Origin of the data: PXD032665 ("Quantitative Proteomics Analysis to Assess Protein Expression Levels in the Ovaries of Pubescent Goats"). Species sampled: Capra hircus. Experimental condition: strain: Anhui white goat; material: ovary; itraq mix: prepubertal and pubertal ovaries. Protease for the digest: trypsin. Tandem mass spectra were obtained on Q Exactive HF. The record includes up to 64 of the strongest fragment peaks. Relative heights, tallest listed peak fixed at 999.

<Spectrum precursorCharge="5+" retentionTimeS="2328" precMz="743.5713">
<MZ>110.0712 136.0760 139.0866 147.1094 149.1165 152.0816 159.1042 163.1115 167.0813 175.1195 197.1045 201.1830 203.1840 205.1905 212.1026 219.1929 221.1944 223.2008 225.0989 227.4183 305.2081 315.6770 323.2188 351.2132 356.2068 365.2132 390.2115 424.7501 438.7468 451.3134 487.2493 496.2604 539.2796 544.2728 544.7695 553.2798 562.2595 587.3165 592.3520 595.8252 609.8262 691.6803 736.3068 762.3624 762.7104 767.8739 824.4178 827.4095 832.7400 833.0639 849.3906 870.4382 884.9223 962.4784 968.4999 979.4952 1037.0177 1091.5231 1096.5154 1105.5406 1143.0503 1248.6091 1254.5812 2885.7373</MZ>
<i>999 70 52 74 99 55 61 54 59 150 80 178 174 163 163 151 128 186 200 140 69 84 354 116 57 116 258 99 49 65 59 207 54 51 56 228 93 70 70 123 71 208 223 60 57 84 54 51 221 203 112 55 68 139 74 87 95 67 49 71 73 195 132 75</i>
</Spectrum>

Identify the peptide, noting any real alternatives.
(+304.21)-HSTVFDNLPNPDDRK(+304.21)DYELLC(+71.04)GDNTR
Reliability: very likely, 90%

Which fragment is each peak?
110.0712 (imm. H) | 136.0760 (imm. Y) | 175.1195 (y_1) | 212.1026 (internal-PN) | 315.6770 (b_3(2+)) | 356.2068 (b_4-H2O(2+)) | 365.2132 (b_4(2+)) | 390.2115 (y_3) | 438.7468 (b_5(2+)) | 487.2493 (b_6-H2O(2+)) | 496.2604 (b_6(2+)) | 544.2728 (b_7-H2O(2+)) | 544.7695 (b_7-NH3(2+)) | 553.2798 (b_7(2+)) | 562.2595 (y_5) | 609.8262 (b_8(2+)) | 691.6803 (y_14(3+)) | 736.3068 (y_6) | 762.3624 (y_16(3+)) | 832.7400 (y_18(3+)) | 849.3906 (y_7) | 870.4382 (y_19(3+)) | 962.4784 (y_8) | 979.4952 (y_13(2+)) | 1037.0177 (y_14(2+)) | 1091.5231 (y_9) | 1105.5406 (b_7) | 1143.0503 (y_16(2+)) | 1248.6091 (y_18(2+)) | 1254.5812 (y_10)